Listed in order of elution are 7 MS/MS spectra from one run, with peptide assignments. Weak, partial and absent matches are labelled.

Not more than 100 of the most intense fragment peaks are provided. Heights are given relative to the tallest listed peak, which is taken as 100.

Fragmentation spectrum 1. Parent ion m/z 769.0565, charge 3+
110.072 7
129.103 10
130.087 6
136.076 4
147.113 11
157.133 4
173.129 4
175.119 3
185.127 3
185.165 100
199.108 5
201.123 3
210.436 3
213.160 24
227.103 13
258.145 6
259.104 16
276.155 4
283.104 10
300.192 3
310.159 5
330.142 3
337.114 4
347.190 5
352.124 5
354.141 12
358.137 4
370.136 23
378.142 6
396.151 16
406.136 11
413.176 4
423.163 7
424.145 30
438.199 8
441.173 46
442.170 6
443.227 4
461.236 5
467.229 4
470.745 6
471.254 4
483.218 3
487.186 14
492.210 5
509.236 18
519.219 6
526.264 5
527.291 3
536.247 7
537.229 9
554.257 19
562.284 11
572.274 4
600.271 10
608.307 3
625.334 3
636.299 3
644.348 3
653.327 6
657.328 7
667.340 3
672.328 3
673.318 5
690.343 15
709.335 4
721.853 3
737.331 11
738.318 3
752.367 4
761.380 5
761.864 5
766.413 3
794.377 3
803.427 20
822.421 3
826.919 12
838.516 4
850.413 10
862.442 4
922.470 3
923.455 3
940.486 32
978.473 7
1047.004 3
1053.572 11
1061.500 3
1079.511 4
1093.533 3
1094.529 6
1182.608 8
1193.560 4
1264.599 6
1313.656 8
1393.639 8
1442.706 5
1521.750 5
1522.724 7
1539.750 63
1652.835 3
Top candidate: LVSD[-18.0106]GQALPEMEIHLQTNAEK 80%; else LVS[-18.0106]DGQALPEMEIHLQTNAEK 5%; else anything else 15%
Species: Homo sapiens
Precursor neutral mass: 2304.148 Da
Peak labels for the first candidate: y1 +K = 147.113, y2 +E = 276.155, y3 +A = 347.190, y4 +N = 461.236, y5 +T = 562.284, y6 +Q = 690.343, y7 +L = 803.427, y8 +H = 940.486, y8++ = 470.745, y9 +I = 1053.572, y9++ = 527.291, y10 +E = 1182.608, y11 +M = 1313.656, y11++ = 657.328, y12 +E = 1442.706, y12++ = 721.853, y13 +P = 1539.750, y14 +L = 1652.835, y14++ = 826.919, y15++ +A = 862.442, y19++ = 1047.004, b2 +LV = 213.160, b3 +S = 300.192, b7 = 653.327, b8 +L = 766.413, y1-H2O = 129.103, y1-NH3 = 130.087, y2-H2O = 258.145, y4-H2O = 443.227, y6-H2O = 672.328, y6-NH3 = 673.318, y8-H2O = 922.470, y8-NH3 = 923.455, y13-H2O = 1521.750, y13-NH3 = 1522.724, y13-H2O++ = 761.380, y13-NH3++ = 761.864, b7-NH3 = 636.299, a2 = 185.165, a7 = 625.334, int. AL-CO = 157.133, int. AL = 185.127, int. PE-CO = 199.108, int. PE = 227.103, int. D[-18.0106]GQ = 283.104, int. D[-18.0106]GQA = 354.141, int. SD[-18.0106]GQ = 370.136, int. PEME = 487.186, int. PEMEI = 600.271, int. PEMEIH = 737.331, Imm-H = 110.072

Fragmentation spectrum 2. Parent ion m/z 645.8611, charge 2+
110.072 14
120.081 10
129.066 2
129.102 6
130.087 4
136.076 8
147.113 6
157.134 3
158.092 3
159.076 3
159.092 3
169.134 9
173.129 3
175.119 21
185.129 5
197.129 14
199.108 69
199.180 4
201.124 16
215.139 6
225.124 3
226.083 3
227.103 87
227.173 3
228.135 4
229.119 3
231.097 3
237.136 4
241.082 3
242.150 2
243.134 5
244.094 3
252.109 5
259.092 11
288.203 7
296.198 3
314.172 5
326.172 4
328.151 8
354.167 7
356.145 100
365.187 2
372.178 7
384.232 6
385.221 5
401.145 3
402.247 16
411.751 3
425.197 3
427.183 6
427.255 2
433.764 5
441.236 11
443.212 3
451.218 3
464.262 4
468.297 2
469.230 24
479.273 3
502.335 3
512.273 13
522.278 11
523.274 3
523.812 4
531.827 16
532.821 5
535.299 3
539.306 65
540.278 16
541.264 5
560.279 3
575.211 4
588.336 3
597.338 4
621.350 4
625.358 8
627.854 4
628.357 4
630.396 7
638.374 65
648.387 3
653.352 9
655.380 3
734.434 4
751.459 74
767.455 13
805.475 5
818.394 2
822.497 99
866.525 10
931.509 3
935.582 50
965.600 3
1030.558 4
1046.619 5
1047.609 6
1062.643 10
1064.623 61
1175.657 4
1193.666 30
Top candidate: PEELALVHNLR 99%
PTMs: none
Explained intensity: 78%
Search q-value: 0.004
Species: Homo sapiens
Precursor neutral mass: 1289.708 Da
Peptide ends: one end was not made by the enzyme
Residues whose order the peaks leave open: none
Peak labels: y1 +R = 175.119, y2 +L = 288.203, y3 +N = 402.247, y4 +H = 539.306, y5 +V = 638.374, y6 +L = 751.459, y7 +A = 822.497, y7++ = 411.751, y8 +L = 935.582, y8++ = 468.297, y9 +E = 1064.623, y10 +E = 1193.666, y10++ = 597.338, b2 +PE = 227.103, b3 +E = 356.145, b4 +L = 469.230, b6 +AL = 653.352, y1-NH3 = 158.092, y3-NH3 = 385.221, y4-NH3 = 522.278, y5-NH3 = 621.350, y6-NH3 = 734.434, y7-NH3 = 805.475, y9-H2O = 1046.619, y9-H2O++ = 523.812, y10-H2O = 1175.657, y10-H2O++ = 588.336, b4-H2O = 451.218, a2 = 199.108, a3 = 328.151, a4 = 441.236, a6 = 625.358, int. LA-CO = 157.134, int. LA = 185.129, int. EL-CO = 215.139, int. EL-H2O = 225.124, int. NL = 228.135, int. EE-CO = 231.097, int. VH = 237.136, int. EE-H2O = 241.082, int. EL = 243.134, int. HN = 252.109, int. EE = 259.092, int. ELA = 314.172, int. EEL-H2O = 354.167, int. EEL = 372.178, int. ELAL = 427.255, int. EELA = 443.212, int. LVHN = 464.262, Imm-H = 110.072

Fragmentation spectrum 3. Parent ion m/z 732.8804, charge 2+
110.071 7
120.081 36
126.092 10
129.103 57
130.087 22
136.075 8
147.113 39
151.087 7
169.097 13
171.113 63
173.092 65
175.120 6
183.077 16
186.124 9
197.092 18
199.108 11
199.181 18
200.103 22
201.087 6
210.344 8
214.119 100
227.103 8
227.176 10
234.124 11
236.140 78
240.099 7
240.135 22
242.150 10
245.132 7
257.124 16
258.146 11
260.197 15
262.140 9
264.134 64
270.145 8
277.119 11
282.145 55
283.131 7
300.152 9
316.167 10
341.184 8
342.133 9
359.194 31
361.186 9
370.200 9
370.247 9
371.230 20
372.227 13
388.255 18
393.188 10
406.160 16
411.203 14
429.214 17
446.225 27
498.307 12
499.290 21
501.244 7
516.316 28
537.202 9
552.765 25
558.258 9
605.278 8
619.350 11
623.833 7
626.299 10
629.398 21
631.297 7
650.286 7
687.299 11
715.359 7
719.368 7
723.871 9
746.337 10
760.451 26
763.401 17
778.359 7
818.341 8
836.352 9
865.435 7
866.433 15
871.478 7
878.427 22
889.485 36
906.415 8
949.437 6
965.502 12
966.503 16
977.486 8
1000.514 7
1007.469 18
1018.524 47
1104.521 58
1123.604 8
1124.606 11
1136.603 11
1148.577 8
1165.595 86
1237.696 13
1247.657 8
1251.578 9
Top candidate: [+42.0106]-EKFEEMIQQIK 90%
PTMs: acetylation on the N-terminus
Explained intensity: 36%
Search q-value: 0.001
Species: Homo sapiens
Precursor neutral mass: 1463.746 Da
Residues whose order the peaks leave open: E1-K2, E5-M6
Peak labels: y1 +K = 147.113, y2 +I = 260.197, y3 +Q = 388.255, y4 +Q = 516.316, y5 +I = 629.398, y7 +EM = 889.485, y8 +E = 1018.524, y9 +F = 1165.595, b2 +[+42.0106]-EK = 300.152, b6 = 836.352, b7 +I = 949.437, y1-H2O = 129.103, y1-NH3 = 130.087, y3-H2O = 370.247, y3-NH3 = 371.230, y4-H2O = 498.307, y4-NH3 = 499.290, y7-H2O = 871.478, y8-H2O = 1000.514, y9-NH3 = 1148.577, b2-H2O = 282.145, b2-NH3 = 283.131, b3-H2O = 429.214, b4-H2O = 558.258, b5-H2O = 687.299, b6-H2O = 818.341, prec-H2O++ = 723.871, int. FEE = 406.160, int. FEEM = 537.202, Imm-F = 120.081

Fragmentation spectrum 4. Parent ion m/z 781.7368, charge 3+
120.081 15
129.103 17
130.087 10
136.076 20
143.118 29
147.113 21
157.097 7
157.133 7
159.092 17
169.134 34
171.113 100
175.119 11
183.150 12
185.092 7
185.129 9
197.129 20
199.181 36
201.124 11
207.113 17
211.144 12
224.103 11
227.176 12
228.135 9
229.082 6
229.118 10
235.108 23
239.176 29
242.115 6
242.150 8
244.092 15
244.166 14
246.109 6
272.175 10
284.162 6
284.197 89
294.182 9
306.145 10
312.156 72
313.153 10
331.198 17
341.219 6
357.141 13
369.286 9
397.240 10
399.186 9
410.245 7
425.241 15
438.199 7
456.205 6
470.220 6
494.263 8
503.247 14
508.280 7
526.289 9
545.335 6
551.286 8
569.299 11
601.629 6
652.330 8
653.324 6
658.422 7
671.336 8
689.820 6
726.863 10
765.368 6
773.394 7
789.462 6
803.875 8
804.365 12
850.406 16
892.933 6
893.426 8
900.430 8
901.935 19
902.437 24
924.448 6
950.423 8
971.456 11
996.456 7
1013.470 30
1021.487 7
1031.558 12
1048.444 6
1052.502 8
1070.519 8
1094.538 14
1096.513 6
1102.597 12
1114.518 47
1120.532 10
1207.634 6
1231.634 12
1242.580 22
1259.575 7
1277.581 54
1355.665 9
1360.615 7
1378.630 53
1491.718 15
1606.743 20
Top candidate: VALIGSPVDLTYTYD[-18.0106]HLGDSPK 85%; else anything else 15%
PTMs: dehydration on D15
Explained intensity: 63%
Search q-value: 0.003
Species: Homo sapiens
Precursor neutral mass: 2342.189 Da
Residues whose order the peaks leave open: V1-A2, I4-S6, P7-V8, D15-L17, G18-D19
Peak labels: y1 +K = 147.113, y2 +P = 244.166, y3 +S = 331.198, y5 +GD = 503.247, y8 +D[-18.0106]HL = 850.406, y9 +Y = 1013.470, y10 +T = 1114.518, y11 +Y = 1277.581, y12 +T = 1378.630, y12++ = 689.820, y13 +L = 1491.718, y14 +D = 1606.743, y14++ = 803.875, y16++ +PV = 901.935, b2 +VA = 171.113, b3 +L = 284.197, y1-H2O = 129.103, y1-NH3 = 130.087, y3-H2O++ = 157.097, y10-H2O = 1096.513, y11-H2O = 1259.575, y12-H2O = 1360.615, y16-H2O++ = 892.933, y16-NH3++ = 893.426, a2 = 143.118, int. AL-CO = 157.133, int. PV-CO = 169.134, int. SP = 185.092, int. AL = 185.129, int. PV = 197.129, int. LI-CO = 199.181, int. DL-CO = 201.124, int. GSP-H2O = 224.103, int. LI = 227.176, int. DL = 229.118, int. GSP = 242.115, int. SPV = 284.162, int. PVD = 312.156, int. GDSP = 357.141, int. SPVD = 399.186, int. PVDL = 425.241, int. PVDLT = 526.289, Imm-Y = 136.076, y16++ iso1 = 902.437

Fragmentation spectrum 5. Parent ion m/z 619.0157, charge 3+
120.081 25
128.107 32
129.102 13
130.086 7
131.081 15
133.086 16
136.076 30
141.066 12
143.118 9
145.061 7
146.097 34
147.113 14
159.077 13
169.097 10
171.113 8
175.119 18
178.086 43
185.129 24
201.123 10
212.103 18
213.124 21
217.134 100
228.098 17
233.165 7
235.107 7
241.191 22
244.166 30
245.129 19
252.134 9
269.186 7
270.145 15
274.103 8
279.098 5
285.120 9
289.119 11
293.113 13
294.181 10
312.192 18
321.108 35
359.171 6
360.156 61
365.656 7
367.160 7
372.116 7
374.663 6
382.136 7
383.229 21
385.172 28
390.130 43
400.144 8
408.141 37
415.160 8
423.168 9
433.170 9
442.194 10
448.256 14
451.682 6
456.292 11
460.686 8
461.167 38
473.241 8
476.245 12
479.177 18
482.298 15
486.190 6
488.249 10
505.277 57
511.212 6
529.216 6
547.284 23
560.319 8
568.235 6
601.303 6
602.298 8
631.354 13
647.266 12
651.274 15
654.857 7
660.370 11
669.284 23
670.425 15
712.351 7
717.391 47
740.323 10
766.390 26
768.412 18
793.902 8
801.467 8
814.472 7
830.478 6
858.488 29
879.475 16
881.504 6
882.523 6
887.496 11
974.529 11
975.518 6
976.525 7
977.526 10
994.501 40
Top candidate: [+42.0106]-GLVAVITGGASGLGLATAER 85%; else anything else 15%
PTMs: acetylation on the N-terminus
Explained intensity: 16%
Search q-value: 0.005
Species: Homo sapiens
Precursor neutral mass: 1854.025 Da
Residues whose order the peaks leave open: G1-L2, I6-A10, T17-E19
Peak labels: y1 +R = 175.119, y4 +TAE = 476.245, y5 +A = 547.284, y6 +L = 660.370, y7 +G = 717.391, y8 +L = 830.478, y9 +G = 887.496, y10 +S = 974.529, b2 +[+42.0106]-GL = 213.124, b3 +V = 312.192, b4 +A = 383.229, b5 +V = 482.298, b10 = 881.504, b3-H2O = 294.181, a2 = 185.129

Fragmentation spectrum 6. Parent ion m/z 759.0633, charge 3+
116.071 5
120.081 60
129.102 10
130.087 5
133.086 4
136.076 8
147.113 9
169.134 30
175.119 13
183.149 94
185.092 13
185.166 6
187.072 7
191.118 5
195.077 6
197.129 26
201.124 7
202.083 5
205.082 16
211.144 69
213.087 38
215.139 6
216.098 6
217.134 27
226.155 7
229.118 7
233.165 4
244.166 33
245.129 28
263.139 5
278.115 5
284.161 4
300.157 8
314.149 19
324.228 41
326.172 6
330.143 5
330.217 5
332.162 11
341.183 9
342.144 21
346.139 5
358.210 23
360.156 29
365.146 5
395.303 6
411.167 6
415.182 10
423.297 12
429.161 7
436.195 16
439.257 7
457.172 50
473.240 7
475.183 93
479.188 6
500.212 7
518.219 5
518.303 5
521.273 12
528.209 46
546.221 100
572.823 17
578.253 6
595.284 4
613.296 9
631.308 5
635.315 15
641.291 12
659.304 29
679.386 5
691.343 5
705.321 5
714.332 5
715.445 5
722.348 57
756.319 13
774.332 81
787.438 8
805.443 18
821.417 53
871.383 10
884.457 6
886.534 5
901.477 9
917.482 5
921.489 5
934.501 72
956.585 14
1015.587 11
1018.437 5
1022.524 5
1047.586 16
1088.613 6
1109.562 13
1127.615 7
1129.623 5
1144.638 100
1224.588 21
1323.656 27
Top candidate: [+26.0157]-EGFDALDPFIPILVSNYNPK 85%; else anything else 15%
PTMs: an acetaldehyde adduct on the N-terminus
Explained intensity: 79%
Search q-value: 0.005
Species: Homo sapiens
Precursor neutral mass: 2274.168 Da
Residues whose order the peaks leave open: E1-G2, F9-I10
Peak labels: y1 +K = 147.113, y2 +P = 244.166, y3 +N = 358.210, y4 +Y = 521.273, y5 +N = 635.315, y6 +S = 722.348, y7 +V = 821.417, y8 +L = 934.501, y9 +I = 1047.586, y10 +P = 1144.638, y10++ = 572.823, b2 +[+26.0157]-EG = 213.087, b3 +F = 360.156, b4 +D = 475.183, b5 +A = 546.221, b6 +L = 659.304, b7 +D = 774.332, b8 +P = 871.383, y1-H2O = 129.102, y1-NH3 = 130.087, y2-H2O = 226.155, y3-NH3 = 341.183, y6-NH3 = 705.321, y8-NH3 = 917.482, y10-NH3 = 1127.615, b2-H2O = 195.077, b3-H2O = 342.144, b4-H2O = 457.172, b5-H2O = 528.209, b6-H2O = 641.291, b7-H2O = 756.319, b12-H2O = 1323.656, a2 = 185.092, a3 = 332.162, a6 = 631.308, int. IP-CO = 183.149, int. DA = 187.072, int. LD-CO = 201.124, int. SN = 202.083, int. IP = 211.144, int. PF-CO = 217.134, int. LD = 229.118, int. PF = 245.129, int. NY = 278.115, int. DAL = 300.157, int. IPI = 324.228, int. LDP = 326.172, int. SNY = 365.146, int. DALD = 415.182, int. PILV = 423.297, int. LDPF = 473.240, int. SNYN = 479.188, Imm-F = 120.081, Imm-Y = 136.076

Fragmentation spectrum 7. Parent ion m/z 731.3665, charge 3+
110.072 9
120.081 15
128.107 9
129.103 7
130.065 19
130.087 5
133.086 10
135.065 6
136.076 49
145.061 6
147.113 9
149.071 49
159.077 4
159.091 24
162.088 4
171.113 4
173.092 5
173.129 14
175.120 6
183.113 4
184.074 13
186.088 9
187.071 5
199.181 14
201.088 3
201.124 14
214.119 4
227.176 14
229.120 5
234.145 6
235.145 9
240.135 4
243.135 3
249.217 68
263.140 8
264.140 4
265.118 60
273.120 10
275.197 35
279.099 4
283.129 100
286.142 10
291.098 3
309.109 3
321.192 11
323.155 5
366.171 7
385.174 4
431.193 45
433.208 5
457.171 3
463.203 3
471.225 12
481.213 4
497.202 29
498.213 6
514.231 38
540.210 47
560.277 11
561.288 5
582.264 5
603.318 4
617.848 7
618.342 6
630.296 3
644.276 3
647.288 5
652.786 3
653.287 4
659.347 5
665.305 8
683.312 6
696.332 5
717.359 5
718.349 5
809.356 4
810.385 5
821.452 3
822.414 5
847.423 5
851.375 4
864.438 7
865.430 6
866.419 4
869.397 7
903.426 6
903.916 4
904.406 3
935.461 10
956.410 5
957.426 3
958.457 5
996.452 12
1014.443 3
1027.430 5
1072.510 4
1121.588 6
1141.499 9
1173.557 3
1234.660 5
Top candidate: unidentified
Precursor neutral mass: 2191.078 Da

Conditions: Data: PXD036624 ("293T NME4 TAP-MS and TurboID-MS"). In terms of species, the sample is from Homo sapiens. HEK293T cells stably expressing NME4 fused to an SFB triple tag or to TurboID were used. Interacting proteins were identified by tandem affinity purification-MS or by proximity biotinylation-MS, with two runs each. The sample: strain: HEK293T; material: cells; treatment: bait: NME4. Digestion of the proteins employed trypsin. Instrument used: Q Exactive HF. Fragmentation used: HCD.